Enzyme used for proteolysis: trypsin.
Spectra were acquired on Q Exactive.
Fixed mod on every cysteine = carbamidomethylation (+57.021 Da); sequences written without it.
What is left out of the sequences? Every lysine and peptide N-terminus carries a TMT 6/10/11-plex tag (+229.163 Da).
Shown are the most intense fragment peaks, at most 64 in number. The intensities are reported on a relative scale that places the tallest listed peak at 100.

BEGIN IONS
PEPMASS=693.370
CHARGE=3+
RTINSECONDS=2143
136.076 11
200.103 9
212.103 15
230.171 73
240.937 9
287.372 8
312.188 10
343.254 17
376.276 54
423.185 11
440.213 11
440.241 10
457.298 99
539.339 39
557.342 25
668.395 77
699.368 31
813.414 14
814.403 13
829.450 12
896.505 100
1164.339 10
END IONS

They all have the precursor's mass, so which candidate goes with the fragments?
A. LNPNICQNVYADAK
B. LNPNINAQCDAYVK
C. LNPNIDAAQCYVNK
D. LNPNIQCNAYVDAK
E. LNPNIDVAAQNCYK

E.

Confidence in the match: 99%
Labelled peaks:
b6 896.505
b2 457.298
b4 668.395
tag ion 230.171
y1 376.276
y2 539.339
y3 699.368
b1 343.254
int NP 212.103
y4 813.414
int PNID 440.213
imm Y 136.076
int AQ 200.103